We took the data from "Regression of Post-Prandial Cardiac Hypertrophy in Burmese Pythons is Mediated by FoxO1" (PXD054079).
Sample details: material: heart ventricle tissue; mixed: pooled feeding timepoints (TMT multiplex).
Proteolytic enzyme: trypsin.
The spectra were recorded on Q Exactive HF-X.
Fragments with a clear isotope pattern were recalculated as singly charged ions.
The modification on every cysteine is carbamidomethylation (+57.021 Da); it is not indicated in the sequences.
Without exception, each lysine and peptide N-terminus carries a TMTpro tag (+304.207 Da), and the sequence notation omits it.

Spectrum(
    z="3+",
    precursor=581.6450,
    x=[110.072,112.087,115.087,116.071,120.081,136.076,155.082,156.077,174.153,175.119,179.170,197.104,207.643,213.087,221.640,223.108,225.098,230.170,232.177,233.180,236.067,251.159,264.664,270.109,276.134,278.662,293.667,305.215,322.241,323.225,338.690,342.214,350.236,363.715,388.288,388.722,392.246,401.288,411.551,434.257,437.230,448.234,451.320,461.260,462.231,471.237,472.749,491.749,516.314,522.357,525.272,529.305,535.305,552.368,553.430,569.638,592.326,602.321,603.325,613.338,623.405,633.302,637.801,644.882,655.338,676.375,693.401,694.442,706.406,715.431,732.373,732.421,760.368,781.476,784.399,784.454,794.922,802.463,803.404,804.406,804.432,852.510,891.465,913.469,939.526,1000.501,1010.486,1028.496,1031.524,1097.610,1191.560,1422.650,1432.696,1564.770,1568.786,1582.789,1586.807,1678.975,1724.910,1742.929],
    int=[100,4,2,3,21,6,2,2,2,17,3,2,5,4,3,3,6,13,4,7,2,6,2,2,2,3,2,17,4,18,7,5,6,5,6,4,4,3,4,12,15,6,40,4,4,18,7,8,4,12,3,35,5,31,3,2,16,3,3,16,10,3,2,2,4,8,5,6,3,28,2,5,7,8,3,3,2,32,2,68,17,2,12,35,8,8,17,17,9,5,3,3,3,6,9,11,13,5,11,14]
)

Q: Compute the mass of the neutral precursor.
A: 1741.913 Da, obtained as 3 × (m/z − 1.00728).

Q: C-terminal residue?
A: Lysine, written K.

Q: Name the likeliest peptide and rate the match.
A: ETGPDHSYTK
Confidence: 0.99
Alternatives: -

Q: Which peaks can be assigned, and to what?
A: 110.072 (H immonium), 136.076 (Y immonium), 155.082 (GP internal), 197.104 (HS-CO internal), 213.087 (PD internal), 225.098 (HS internal), 270.109 (GPD internal), 305.215 (whole tag), 434.257 (b1), 437.230 (y9+++), 451.320 (y1), 461.260 (y5-H2O++), 462.231 (b6-H2O++), 471.237 (b6++), 535.305 (b2), 552.368 (y2), 592.326 (b3), 637.801 (b9-H2O++), 655.338 (y9++), 715.431 (y3), 784.454 (y4-H2O), 802.463 (y4), 804.406 (b5), 939.526 (y5), 1000.501 (a7), 1010.486 (b7-H2O), 1028.496 (b7), 1191.560 (b8), 1742.929 (precursor)